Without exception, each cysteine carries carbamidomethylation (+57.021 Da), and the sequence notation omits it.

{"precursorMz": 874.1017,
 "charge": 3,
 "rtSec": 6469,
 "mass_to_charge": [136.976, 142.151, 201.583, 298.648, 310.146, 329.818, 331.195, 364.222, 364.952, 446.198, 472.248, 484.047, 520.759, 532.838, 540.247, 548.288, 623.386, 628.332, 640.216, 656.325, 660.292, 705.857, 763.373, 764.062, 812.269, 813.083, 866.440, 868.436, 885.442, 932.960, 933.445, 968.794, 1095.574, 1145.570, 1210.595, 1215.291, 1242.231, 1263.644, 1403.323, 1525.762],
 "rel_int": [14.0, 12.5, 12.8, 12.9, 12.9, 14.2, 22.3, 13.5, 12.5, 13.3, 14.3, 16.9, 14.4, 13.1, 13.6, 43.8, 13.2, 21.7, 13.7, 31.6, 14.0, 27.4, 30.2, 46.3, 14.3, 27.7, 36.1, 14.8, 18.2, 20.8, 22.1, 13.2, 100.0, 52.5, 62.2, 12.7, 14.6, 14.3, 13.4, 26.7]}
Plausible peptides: {"SK(succ)RPEPAPSFNVDPLEQPAEPSK": 0.40}
Measured neutral mass: 2619.283 Da
Matched peaks:
331.195,y3+
472.248,b3+
548.288,y10++
628.332,y6+
656.325,b11++
705.857,b12++
763.373,b13++
866.440,b7+
868.436,b15++
885.442,y8+
932.960,b16++
1095.574,y10+
1145.570,b20++
1210.595,y11+

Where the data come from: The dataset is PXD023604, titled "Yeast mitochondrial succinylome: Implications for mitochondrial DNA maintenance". The analysed material came from Saccharomyces cerevisiae. Sample details: material: mitochondria (mitoplasts); genotype: wild type; extract: anti-succinyllysine enrichment. Proteolytic enzyme: trypsin. Instrument and fragmentation method: LTQ Orbitrap Elite, HCD.